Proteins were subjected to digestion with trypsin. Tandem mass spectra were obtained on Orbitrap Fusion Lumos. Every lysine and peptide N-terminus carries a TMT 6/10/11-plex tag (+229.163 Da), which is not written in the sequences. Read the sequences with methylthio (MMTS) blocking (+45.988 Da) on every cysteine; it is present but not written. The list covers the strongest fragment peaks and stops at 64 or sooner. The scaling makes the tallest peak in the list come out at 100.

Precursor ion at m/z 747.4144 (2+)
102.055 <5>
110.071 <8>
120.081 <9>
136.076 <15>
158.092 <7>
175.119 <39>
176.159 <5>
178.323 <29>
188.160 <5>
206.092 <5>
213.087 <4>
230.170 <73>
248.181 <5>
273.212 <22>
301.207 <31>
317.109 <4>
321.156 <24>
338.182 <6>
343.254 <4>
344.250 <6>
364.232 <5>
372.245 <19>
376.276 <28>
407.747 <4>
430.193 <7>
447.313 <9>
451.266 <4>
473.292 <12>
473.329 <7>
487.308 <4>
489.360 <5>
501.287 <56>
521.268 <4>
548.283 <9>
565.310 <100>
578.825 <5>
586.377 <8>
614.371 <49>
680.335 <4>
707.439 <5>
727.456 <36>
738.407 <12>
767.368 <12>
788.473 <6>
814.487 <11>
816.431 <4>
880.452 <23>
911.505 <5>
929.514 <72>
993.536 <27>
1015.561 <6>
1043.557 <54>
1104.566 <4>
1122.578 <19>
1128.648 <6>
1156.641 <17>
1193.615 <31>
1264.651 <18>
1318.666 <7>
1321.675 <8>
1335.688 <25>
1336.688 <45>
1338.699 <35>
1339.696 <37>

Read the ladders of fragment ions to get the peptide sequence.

Neutral mass 1492.814 Da (precursor m/z 747.4144, 2+).

y series, C-terminal end first, starting from the mass of water plus a proton (19.018):
y1 175.119: +156.101 = R
y2 338.182: +163.063 = Y
y3 451.266: +113.084 = L/I
y4 565.310: +114.044 = N
y5 680.335: +115.025 = D
y6 767.368: +87.033 = S
y7 880.452: +113.084 = L/I
y8 993.536: +113.084 = L/I
y9 1122.578: +129.042 = E
y10 1193.615: +71.037 = A
Difference between MH+ and the last y ion: 300.21 = A with the terminal +229.16

With a proton (1.007) as the starting point, the b ladder from the N-terminus reads:
b1 301.207: +300.200 = A with the terminal +229.16
b2 372.245: +71.038 = A
b3 501.287: +129.042 = E
b4 614.371: +113.084 = L/I
b5 727.456: +113.085 = L/I
b6 814.487: +87.031 = S
b7 929.514: +115.027 = D
b8 1043.557: +114.043 = N
b9 1156.641: +113.084 = L/I
Whole peptide (MH+, less water) minus the last b ion: 319.17 = a gap that fits R + Y (order open)

The matched peptide is AAEILSDNIYR, calculated mass 1492.809 Da. The mass differences alone cannot distinguish L from I.

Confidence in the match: confident, 99%
Peaks accounted for: 565.310 is y4 | 230.170 is whole tag | 929.514 is b7 | 501.287 is b3 | 1043.557 is b8 | 614.371 is b4 | 175.119 is y1 | 727.456 is b5 | 1193.615 is y10 | 301.207 is b1 | 993.536 is y8 | 321.156 is y2-NH3 | 880.452 is y7 | 273.212 is a1 | 372.245 is b2 | 1122.578 is y9 | 1156.641 is b9 | 136.076 is imm. Y | 767.368 is y6 | 473.292 is a3 | 738.407 is precursor-H2O++ | 814.487 is b6 | 548.283 is y4-NH3 | 586.377 is a4 | 158.092 is y1-NH3 | 430.193 is int LSDN | 338.182 is y2 | 1128.648 is a9 | 1015.561 is a8 | 344.250 is a2 | 911.505 is b7-H2O | 102.055 is imm. E | 317.109 is int SDN | 680.335 is y5 | 1104.566 is y9-H2O | 451.266 is y3